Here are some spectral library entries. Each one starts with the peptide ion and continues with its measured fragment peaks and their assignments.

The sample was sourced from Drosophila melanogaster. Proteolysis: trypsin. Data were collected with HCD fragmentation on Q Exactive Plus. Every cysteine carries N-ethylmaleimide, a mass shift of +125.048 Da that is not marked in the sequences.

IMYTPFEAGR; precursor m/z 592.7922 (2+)
84.045 7 <imm. E-H2O>; 84.082 5; 85.990 4; 86.097 100 <imm. L/I>;
97.171 5; 101.071 4; 104.494 3; 110.072 3;
115.087 4; 120.081 28 <imm. F>; 128.108 3; 129.102 6;
136.076 16 <imm. Y>; 169.134 34; 175.119 7 <y1>; 191.118 4;
199.181 46; 217.137 64 <a2>; 219.113 5; 225.122 3;
226.119 3; 227.176 20; 232.140 27 <y2>; 233.165 3;
237.123 5 <internal YT-CO>; 245.132 32 <b2>; 253.166 3; 265.119 10 <internal YT>;
267.116 3; 303.177 6 <y3>; 338.675 15 <y6++>; 347.166 3;
374.243 4; 380.194 3; 408.195 7 <b3>; 476.211 8;
492.756 3; 589.296 7; 636.349 5; 643.855 3;
650.326 4; 655.854 5; 656.346 3; 664.358 10;
664.859 28; 676.342 64 <y6>; 691.373 3; 691.872 3;
699.875 6; 700.379 25; 717.353 5; 723.869 3;
733.364 3; 756.393 3; 764.906 12; 773.413 10;
773.912 74; 777.389 24 <y7>; 830.457 6; 915.521 6;
916.023 7; 922.440 5 <y8-H2O>; 940.452 57 <y8>; 1071.496 10 <y9>
Estimated confidence: confident

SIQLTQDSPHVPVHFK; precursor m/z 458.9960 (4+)
128.107 9; 129.066 4; 129.102 17 <y1-H2O>; 130.086 6 <y1-NH3>;
136.076 15; 143.118 5; 147.113 9 <y1>; 173.129 100 <a2>;
173.136 4; 175.119 11; 187.144 4 <internal LT-CO>; 196.144 4;
197.129 19 <internal VP>; 199.181 4; 200.139 6; 201.105 6;
201.124 16 <b2>; 214.155 8 <internal IQ-CO>; 215.139 4 <internal LT>; 225.124 5;
229.100 5; 230.114 5 <internal TQ>; 233.165 5; 235.119 4 <internal PH>;
242.150 5 <internal IQ>; 294.181 10 <y2>; 314.184 5 <y5++>; 325.187 5;
326.170 5; 329.182 10 <b3>; 334.188 5 <internal PHV>; 370.146 5;
401.153 5; 402.246 4; 404.465 5; 404.715 5;
415.673 8; 425.216 5; 431.213 5; 431.241 9 <y3>;
432.247 11 <y7++>; 438.882 4; 445.212 7; 480.776 8 <y8++>;
500.226 7; 524.290 7 <y9++>; 533.280 4; 536.246 4;
538.950 5; 539.286 7; 581.803 14 <y10++>; 589.311 5;
621.336 12; 627.361 41 <y5>; 636.830 7 <y11-H2O++>; 637.323 16 <y11-NH3++>;
647.279 4; 669.833 4; 687.416 4; 688.403 6;
696.359 14 <y12++>; 726.431 9 <y6>; 760.370 8; 960.545 4 <y8>
Estimated confidence: confident

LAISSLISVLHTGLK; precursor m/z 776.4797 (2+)
120.082 10; 129.104 11 <y1-H2O>; 130.067 7; 136.077 9;
147.115 10 <y1>; 157.135 20 <a2>; 159.093 14; 173.130 7 <internal IS-CO>;
175.121 7; 185.130 49 <b2>; 201.126 16 <internal IS>; 225.100 6;
228.137 14; 253.193 11; 270.145 14 <internal ISS-H2O>; 272.160 10 <internal AIS>;
288.155 10 <internal ISS>; 296.197 5; 298.213 20 <b3>; 317.218 9 <y3>;
341.182 17; 359.192 8 <internal AISS>; 367.234 14 <b4-H2O>; 383.229 8;
385.245 13 <b4>; 401.240 10 <y4-NH3>; 418.266 19 <y4>; 436.255 8;
453.209 6; 454.266 30 <b5-H2O>; 458.308 8; 472.277 25 <b5>;
514.325 5; 549.340 8; 555.325 29 <y5>; 557.366 6 <a6>;
566.293 5; 567.350 21 <b6-H2O>; 573.335 7; 584.358 9 <y11++>;
585.361 25 <b6>; 627.875 23 <y12++>; 668.409 29 <y6>; 684.417 23 <y13++>;
694.353 5; 698.445 5 <b7>; 708.406 6; 719.936 7 <y14++>;
767.476 28 <y7>; 825.475 7; 836.500 7 <y8-H2O>; 854.509 100 <y8>;
882.990 7; 939.530 7; 967.594 87 <y9>; 1006.533 8;
1021.060 6; 1048.544 11; 1080.678 32 <y10>; 1167.711 36 <y11>;
1211.610 7; 1236.734 7 <y12-H2O>; 1254.743 65 <y12>; 1367.826 11 <y13>
Estimated confidence: confident